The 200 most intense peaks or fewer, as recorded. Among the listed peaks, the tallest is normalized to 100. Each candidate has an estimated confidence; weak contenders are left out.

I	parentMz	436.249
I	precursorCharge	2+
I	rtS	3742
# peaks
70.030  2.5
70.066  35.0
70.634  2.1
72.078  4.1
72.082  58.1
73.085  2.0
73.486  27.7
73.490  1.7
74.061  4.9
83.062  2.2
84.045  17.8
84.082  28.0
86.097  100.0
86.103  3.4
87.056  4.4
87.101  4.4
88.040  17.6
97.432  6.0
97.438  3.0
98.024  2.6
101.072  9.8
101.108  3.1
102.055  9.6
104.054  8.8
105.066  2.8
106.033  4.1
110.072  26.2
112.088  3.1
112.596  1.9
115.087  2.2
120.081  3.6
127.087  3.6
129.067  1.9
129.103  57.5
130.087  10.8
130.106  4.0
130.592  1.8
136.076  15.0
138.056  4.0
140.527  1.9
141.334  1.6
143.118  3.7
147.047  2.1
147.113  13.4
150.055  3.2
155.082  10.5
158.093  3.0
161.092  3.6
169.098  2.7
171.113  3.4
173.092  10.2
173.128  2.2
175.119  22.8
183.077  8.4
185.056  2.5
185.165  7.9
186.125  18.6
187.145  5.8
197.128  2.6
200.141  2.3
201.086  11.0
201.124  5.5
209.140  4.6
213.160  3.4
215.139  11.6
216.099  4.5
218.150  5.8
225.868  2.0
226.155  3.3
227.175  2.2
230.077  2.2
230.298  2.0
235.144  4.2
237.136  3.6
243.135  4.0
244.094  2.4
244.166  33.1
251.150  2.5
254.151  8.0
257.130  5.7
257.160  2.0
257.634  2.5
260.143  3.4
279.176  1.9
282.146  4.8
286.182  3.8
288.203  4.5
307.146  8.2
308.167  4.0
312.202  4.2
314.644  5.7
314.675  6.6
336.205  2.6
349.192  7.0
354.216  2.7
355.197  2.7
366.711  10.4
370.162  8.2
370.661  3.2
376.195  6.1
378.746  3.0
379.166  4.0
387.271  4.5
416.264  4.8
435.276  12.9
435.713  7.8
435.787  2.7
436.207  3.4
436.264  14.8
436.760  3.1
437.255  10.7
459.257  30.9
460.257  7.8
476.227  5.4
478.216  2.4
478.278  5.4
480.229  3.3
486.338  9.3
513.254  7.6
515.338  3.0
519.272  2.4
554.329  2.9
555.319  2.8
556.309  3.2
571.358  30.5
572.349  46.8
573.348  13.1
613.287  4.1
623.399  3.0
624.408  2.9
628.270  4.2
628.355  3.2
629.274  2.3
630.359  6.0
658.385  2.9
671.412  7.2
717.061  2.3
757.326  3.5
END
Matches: {"EAVLSQPK": "98%"}
Elemental formula: C38H66N10O13 | Explained intensity: 48% | Protein: Speckle targeted PIP5K1A-regulated poly(A) polymerase (Tut1, Q8R3F9) | Location: 106-113 | Neutral mass: 870.483 Da
Interpreted peaks:
147.113 y1
244.166 y2
459.257 y4
572.349 y5
671.412 y6
336.205 y6^2+
201.086 b2
129.103 y1-H2O
130.087 y1-NH3
226.155 y2-H2O
354.216 y3-H2O
355.197 y3-NH3
554.329 y5-H2O
555.319 y5-NH3
183.077 b2-H2O
282.146 b3-H2O
102.055 a1
173.092 a2
70.066 Imm-P
72.082 Imm-V
84.045 Imm-E-H2O
84.082 Imm-K-NH3
86.097 Imm-L/I
101.072 Imm-Q
101.108 Imm-K
73.085 Imm-V 13C
87.101 Imm-L/I 13C
130.106 y1-H2O 13C
460.257 y4 13C
573.348 y5 13C

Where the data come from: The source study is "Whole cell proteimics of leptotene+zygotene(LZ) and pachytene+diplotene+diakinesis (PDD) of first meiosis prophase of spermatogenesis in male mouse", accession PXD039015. Organism(s): Mus musculus. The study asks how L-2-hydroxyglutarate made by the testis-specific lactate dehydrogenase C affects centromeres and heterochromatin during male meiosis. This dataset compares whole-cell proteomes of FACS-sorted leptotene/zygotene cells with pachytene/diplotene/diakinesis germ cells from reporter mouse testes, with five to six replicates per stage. The protease here was trypsin. Instrument = Q Exactive Plus; fragmentation = HCD.